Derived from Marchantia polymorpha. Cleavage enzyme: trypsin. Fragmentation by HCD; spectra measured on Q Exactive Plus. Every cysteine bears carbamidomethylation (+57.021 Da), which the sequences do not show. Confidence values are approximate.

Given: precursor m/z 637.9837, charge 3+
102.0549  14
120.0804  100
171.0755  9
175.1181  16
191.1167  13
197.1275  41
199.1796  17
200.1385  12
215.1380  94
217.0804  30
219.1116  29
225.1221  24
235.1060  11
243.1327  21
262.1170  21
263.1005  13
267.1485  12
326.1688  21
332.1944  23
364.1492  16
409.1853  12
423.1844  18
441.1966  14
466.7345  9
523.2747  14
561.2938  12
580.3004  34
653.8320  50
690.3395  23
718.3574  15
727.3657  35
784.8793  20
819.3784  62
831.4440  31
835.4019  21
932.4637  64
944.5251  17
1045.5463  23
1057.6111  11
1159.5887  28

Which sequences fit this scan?
- ELTDFFNLLEEEKER (confidence 99%)

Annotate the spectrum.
{"120.0804": "Imm-F", "215.1380": "a2", "932.4637": "y7", "819.3784": "y6", "653.8320": "y10 2+", "727.3657": "y11 2+", "580.3004": "y9 2+", "217.0804": "internal TD", "1159.5887": "y9", "225.1221": "b2-H2O", "690.3395": "y5", "1045.5463": "y8", "243.1327": "b2", "262.1170": "internal FN", "835.4019": "y13 2+", "326.1688": "b3-H2O", "784.8793": "y12 2+", "175.1181": "y1", "364.1492": "internal TDF", "718.3574": "y11-H2O 2+", "523.2747": "y8 2+", "441.1966": "b4-H2O", "102.0549": "a1", "263.1005": "internal DF", "561.2938": "y4", "409.1853": "internal FFN", "235.1060": "internal DF-CO", "466.7345": "y7 2+"}
Apparently also in the isolation window: FALLIDDLEVK, 2+, precursor 638.36. Ions: b2 219.1116, b3 332.1944, y7 831.4440, y8 944.5251, y9 1057.6111